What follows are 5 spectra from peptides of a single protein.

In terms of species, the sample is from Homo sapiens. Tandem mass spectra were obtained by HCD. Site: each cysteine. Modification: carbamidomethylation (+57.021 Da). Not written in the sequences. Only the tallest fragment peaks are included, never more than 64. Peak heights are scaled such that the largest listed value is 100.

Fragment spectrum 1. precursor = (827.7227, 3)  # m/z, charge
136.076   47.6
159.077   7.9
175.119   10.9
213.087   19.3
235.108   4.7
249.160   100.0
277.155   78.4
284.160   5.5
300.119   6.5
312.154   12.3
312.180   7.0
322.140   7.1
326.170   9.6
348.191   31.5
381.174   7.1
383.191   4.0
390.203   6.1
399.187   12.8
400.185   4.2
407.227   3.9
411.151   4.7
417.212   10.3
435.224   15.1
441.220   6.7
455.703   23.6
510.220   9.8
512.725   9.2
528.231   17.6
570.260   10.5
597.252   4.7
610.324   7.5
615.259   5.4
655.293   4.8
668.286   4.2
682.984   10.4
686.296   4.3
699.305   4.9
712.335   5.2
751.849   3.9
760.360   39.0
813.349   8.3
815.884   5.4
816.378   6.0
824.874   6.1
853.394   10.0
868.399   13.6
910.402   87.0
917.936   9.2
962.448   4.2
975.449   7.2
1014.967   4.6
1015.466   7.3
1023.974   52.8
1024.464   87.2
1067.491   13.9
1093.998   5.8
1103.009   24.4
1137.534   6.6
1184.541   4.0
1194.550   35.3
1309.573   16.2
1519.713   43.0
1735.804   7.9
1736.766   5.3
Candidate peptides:
1. LYASPDVSEPIDGLNPNEEEHR, confident
Matched peaks:
136.076 → imm Y
159.077 → internal AS
175.119 → y1
213.087 → internal PD
235.108 → internal YA
249.160 → a2
277.155 → b2
300.119 → internal SPD
312.154 → internal PDV
312.180 → y2
322.140 → internal YAS
326.170 → internal PID
348.191 → b3
383.191 → internal PIDG
399.187 → internal SPDV
400.185 → internal DGLN
407.227 → a4
417.212 → b4-H2O
435.224 → b4
441.220 → y3
455.703 → y7^2
512.725 → y8^2
528.231 → internal PDVSE
570.260 → y4
655.293 → y11^2
699.305 → y5
751.849 → y13-NH3^2
760.360 → y13^2
813.349 → y6
815.884 → y14-H2O^2
816.378 → y14-NH3^2
824.874 → y14^2
868.399 → y15^2
910.402 → y7
917.936 → y16^2
962.448 → b9
975.449 → y17^2
1014.967 → y18-H2O^2
1015.466 → y18-NH3^2
1023.974 → y18^2
1067.491 → y19^2
1093.998 → y20-H2O^2
1103.009 → y20^2
1137.534 → y9
1184.541 → y21^2
1194.550 → y10
1309.573 → y11
1519.713 → y13
1735.804 → y15

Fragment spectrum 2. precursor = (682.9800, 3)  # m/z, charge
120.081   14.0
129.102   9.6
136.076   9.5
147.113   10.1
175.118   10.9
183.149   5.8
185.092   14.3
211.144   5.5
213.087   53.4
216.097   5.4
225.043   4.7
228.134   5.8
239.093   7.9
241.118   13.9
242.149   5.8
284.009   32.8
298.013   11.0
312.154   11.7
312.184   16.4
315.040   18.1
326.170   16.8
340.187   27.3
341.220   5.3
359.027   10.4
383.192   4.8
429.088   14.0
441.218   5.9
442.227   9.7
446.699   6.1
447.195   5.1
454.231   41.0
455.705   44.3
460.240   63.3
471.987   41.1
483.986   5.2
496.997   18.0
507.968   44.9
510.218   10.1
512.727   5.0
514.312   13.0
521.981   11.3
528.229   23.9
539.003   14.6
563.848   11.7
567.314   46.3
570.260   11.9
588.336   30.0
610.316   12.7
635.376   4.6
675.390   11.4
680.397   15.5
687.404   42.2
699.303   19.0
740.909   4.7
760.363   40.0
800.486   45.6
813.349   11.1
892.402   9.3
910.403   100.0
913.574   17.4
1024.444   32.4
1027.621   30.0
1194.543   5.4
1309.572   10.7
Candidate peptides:
1. PDVSEPIDGLNPNEEEHR, fairly confident
Matched peaks:
175.118 → y1
185.092 → a2
213.087 → b2
312.154 → b3
326.170 → internal PID
340.187 → internal EPI
383.192 → internal PIDG
441.218 → y3
446.699 → y7-H2O^2
447.195 → y7-NH3^2
455.705 → y7^2
510.218 → b5-H2O
512.727 → y8^2
528.229 → b5
570.260 → y4
610.316 → internal PIDGLN
699.303 → y5
760.363 → y13^2
813.349 → y6
892.402 → b9-H2O
910.403 → b9
1024.444 → y8
1194.543 → y10
1309.572 → y11

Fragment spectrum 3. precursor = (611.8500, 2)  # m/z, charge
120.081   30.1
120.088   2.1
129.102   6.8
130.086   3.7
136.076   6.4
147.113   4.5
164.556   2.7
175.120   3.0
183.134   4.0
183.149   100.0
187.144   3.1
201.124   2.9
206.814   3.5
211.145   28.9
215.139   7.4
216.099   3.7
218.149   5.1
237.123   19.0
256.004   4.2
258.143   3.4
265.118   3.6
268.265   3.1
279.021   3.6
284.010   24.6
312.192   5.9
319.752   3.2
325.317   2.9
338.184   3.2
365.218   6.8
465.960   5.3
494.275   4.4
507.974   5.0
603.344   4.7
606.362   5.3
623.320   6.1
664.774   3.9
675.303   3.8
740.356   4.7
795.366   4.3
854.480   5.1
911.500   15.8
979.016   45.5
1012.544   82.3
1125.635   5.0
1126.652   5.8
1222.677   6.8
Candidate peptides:
1. PITGFTLQFAK, fairly confident
Matched peaks:
120.081 → imm F
129.102 → y1-H2O
130.086 → y1-NH3
147.113 → y1
183.149 → a2
187.144 → internal IT-CO
201.124 → y2-NH3
211.145 → b2
215.139 → internal IT
218.149 → y2
312.192 → b3
365.218 → y3
606.362 → y5
854.480 → y7
911.500 → y8
1012.544 → y9
1125.635 → y10

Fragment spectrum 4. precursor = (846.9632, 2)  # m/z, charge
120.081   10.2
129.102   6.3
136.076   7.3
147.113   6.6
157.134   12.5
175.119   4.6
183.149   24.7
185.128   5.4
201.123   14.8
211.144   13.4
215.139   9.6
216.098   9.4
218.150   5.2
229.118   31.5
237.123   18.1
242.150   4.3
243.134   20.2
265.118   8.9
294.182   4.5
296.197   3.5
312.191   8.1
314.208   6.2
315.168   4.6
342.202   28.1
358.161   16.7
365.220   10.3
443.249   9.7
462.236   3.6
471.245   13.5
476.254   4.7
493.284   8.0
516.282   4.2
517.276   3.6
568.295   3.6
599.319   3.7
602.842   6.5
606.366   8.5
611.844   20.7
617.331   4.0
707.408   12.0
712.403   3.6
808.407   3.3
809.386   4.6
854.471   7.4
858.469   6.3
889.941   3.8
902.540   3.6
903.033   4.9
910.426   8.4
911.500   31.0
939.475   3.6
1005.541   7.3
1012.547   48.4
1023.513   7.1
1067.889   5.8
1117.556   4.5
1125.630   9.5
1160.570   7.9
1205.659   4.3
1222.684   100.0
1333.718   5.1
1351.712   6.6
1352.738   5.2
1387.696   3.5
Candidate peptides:
1. LDIEPITGFTLQFAK, confident
Matched peaks:
120.081 → imm F
129.102 → y1-H2O
147.113 → y1
183.149 → internal PI-CO
201.123 → a2
211.144 → internal PI
215.139 → internal IT
218.150 → y2
229.118 → b2
242.150 → internal LQ
243.134 → internal IE
294.182 → internal PIT-H2O
312.191 → internal PIT
314.208 → a3
342.202 → b3
358.161 → internal DIE
365.220 → y3
443.249 → a4
471.245 → b4
476.254 → y4-NH3
516.282 → internal PITGF
568.295 → b5
602.842 → y11-H2O^2
606.366 → y5
611.844 → y11^2
617.331 → internal PITGFT
707.408 → y6
854.471 → y7
911.500 → y8
1012.547 → y9
1125.630 → y10
1205.659 → y11-NH3
1222.684 → y11
1333.718 → y12-H2O
1351.712 → y12

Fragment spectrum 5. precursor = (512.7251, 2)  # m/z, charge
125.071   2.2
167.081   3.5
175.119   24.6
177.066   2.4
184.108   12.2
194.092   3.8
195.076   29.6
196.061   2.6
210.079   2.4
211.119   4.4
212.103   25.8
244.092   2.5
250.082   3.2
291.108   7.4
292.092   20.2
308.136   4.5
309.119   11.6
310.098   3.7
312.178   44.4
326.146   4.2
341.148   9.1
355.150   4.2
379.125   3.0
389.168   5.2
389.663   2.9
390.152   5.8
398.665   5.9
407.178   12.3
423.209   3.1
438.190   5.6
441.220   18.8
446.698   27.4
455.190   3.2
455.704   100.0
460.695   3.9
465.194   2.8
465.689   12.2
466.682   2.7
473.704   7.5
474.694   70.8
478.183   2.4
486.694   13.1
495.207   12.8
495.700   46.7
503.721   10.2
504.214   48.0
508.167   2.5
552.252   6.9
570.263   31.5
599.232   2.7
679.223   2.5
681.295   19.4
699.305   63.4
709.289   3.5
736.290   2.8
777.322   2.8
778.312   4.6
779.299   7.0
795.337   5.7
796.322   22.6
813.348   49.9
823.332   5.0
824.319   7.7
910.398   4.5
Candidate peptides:
1. NPNEEEHR, confident
Matched peaks:
175.119 → y1
184.108 → a2
194.092 → b2-H2O
195.076 → b2-NH3
212.103 → b2
244.092 → internal NE
308.136 → b3-H2O
309.119 → b3-NH3
312.178 → y2
326.146 → b3
341.148 → y5-H2O^2
398.665 → y6-NH3^2
407.178 → y6^2
423.209 → y3-H2O
441.220 → y3
446.698 → y7-H2O^2
455.190 → b4
455.704 → y7^2
503.721 → precursor-H2O^2
504.214 → precursor-NH3^2
552.252 → y4-H2O
570.263 → y4
599.232 → internal PNEEE
681.295 → y5-H2O
699.305 → y5
736.290 → internal PNEEEH
795.337 → y6-H2O
796.322 → y6-NH3
813.348 → y6
910.398 → y7

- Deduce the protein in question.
  Platelet glycoprotein 4 (CD36, P16671).

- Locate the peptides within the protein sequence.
  LYASPDVSEPIDGLNPNEEEHR (347-368), PDVSEPIDGLNPNEEEHR (351-368), NPNEEEHR (361-368), LDIEPITGFTLQFAK (371-385), PITGFTLQFAK (375-385).

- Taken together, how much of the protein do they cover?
  A total of 37 of 472 residues (8%).